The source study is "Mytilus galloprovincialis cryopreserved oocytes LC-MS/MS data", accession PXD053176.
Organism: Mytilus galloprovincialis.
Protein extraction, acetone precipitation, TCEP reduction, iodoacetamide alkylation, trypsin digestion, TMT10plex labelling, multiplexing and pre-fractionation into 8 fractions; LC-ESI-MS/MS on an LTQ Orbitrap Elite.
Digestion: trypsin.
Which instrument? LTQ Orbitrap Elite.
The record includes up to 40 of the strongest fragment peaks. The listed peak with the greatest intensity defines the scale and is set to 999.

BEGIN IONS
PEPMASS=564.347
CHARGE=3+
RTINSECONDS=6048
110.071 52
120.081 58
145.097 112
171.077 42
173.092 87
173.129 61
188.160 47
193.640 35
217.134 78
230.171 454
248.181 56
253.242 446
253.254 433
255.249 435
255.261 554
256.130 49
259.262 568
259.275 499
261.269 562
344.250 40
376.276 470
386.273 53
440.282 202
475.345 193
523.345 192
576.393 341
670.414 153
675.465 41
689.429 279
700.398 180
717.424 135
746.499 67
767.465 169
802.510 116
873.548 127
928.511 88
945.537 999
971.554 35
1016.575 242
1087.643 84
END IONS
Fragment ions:
mz,ion
376.276,y(1)
475.345,y(2)
576.393,y(3)
675.465,y(4)
746.499,y(5)
386.273,b(1)
193.640,b(1)(2+)
717.424,b(4)
945.537,b(6)
1016.575,b(7)
440.282,b(2)-NH3
700.398,b(4)-NH3
928.511,b(6)-NH3
689.429,a(4)
230.171,intact tag
Top hit: (tmt)-RAPYLDAVTVK(tmt)
Match probability: 99%
Modified residues: a TMT 6/10/11-plex tag on the N-terminus and a TMT 6/10/11-plex tag on K11 | Bond coverage: 7 of 10 | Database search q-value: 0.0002 | Observed mass: 1690.019 Da